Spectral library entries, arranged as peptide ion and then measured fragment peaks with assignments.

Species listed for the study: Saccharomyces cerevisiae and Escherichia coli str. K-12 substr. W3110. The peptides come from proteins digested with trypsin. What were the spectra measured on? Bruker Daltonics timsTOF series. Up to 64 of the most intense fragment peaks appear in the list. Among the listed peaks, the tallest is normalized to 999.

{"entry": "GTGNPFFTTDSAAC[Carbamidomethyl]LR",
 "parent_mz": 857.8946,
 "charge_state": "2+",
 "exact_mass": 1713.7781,
 "masses": [204.140,217.132,245.129,302.138,314.227,330.138,392.198,410.170,427.188,448.234,519.268,520.261,529.238,532.256,539.223,546.258,557.233,574.261,576.275,590.308,597.326,609.754,622.290,635.307,668.296,676.315,677.340,693.362,695.356,704.314,721.331,751.380,762.347,770.903,779.380,786.400,794.353,805.350,805.881,820.885,822.383,837.481,860.427,893.413,907.465,994.457,995.495,999.968,1022.864,1089.533,1140.579,1141.529,1196.518,1273.682,1385.645,1385.651,1386.672,1583.719,1678.751,1696.769,1713.698,1713.783,1714.882,1716.941],
 "heights": [30,46,21,21,20,59,21,27,43,52,42,64,87,28,50,28,95,73,32,35,21,21,21,22,22,104,31,21,21,110,136,31,34,25,40,38,23,28,20,37,62,20,34,177,23,450,38,21,30,20,22,373,20,21,449,36,28,74,78,155,87,999,185,266],
 "annotation": ["","","","","","b4","internal-PFF","b5-NH3","b5","y3","y4","","","","","","b6-NH3","b6","","y5","","","","","","","y6","","","b7-NH3","b7","","","","","","","b8-NH3","","","b8","","","y8","","y9","","","","","","y10","b12","","","y12","","","","","","","",""]}
Probability: 99%

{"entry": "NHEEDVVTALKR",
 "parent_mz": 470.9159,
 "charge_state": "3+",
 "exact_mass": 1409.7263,
 "masses": [239.113,239.631,252.108,254.115,283.112,286.186,288.120,290.131,296.130,299.648,319.689,328.144,339.596,341.147,359.238,359.247,364.120,364.131,366.692,381.153,398.220,414.645,416.296,417.306,439.209,463.266,483.248,487.334,498.291,510.186,523.785,543.249,546.179,551.324,561.312,570.377,571.351,575.834,588.335,588.381,591.174,608.193,608.210,610.248,614.264,620.356,625.220,626.249,628.305,630.380,656.295,656.375,657.376,675.350,679.257,687.445,696.303,724.280,724.297,724.322,795.369,907.407,947.571,978.474],
 "heights": [110,61,87,78,69,80,64,73,70,68,87,67,67,67,143,85,75,77,62,127,73,76,147,88,128,137,84,217,63,255,63,76,90,74,110,65,67,64,79,999,182,349,93,150,86,65,794,65,98,76,74,80,129,105,81,246,174,262,190,63,101,71,79,81],
 "annotation": ["","","b2","","","y2-NH3","","","","","","","","","","","b3-NH3","","","b3","","","y3","","","","","y4","","","","","","","","y5-H2O","y5-NH3","","","y5","","b5-NH3","","","","","b5","","","","","","","","","y6","","","","","","","",""]}
Probability: 99%

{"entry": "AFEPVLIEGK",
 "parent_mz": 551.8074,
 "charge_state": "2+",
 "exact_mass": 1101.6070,
 "masses": [219.113,219.119,227.103,259.094,264.676,280.168,281.157,300.157,310.212,315.167,315.178,316.178,326.244,333.178,342.157,379.242,393.249,395.304,401.165,402.175,404.244,404.706,405.235,410.236,421.243,423.296,431.173,432.192,443.165,446.263,447.275,472.211,475.273,484.185,506.334,507.306,534.331,535.327,549.316,559.346,560.361,563.270,564.346,600.338,622.353,641.360,658.282,658.409,668.389,681.380,682.377,721.370,722.361,737.456,755.464,760.395,775.436,857.417,866.497,875.422,884.510,890.493,988.508,1004.559],
 "heights": [102,102,34,36,31,48,31,35,180,62,28,46,48,122,30,30,106,48,29,41,57,46,33,50,75,108,36,29,38,124,55,44,124,36,28,37,42,77,30,465,35,34,29,29,29,43,106,311,35,29,30,41,29,109,999,44,43,29,192,182,139,108,86,36],
 "annotation": ["b2","","internal-EP","","","","","internal-IEG","internal-PVL","y3-H2O","","","internal-VLI","y3","","","","","","","","","","","","internal-PVLI","","","","y4","","","","","","","","","","y5","","","","","","","","y6","","","","","","y7-H2O","y7","","","","y8-H2O","","y8","","",""]}
Probability: 99%

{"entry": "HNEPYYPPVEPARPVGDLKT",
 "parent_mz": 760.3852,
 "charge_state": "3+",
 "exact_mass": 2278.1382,
 "masses": [252.108,361.249,363.141,381.153,423.225,641.266,754.708,767.693,776.341,776.372,804.327,804.371,901.381,934.546,1018.532,1053.600,1064.596,1071.545,1097.513,1114.574,1182.658,1226.554,1356.774,1457.813,1475.814,1779.939,1898.989,1918.896,1919.978,1998.872,2004.020,2028.044,2031.987,2143.093,2153.041,2160.087,2178.070,2178.095,2261.114,2278.974,2279.135,2281.153],
 "heights": [35,18,23,36,14,51,48,17,13,11,145,12,47,23,11,34,14,26,29,12,13,13,50,15,153,13,82,175,17,16,21,45,96,25,11,13,17,15,88,12,999,285],
 "annotation": ["b2","y3","b3-H2O","b3","internal-PPVE","b5","parent-NH3^3","","","","b6","","b7","","","y10","","y19^2","b9","","y11","b10","","y14-H2O","y14","","y17","b17","","","","y18","b18","b19-NH3","","b19","","","","","parent",""]}
Probability: 99%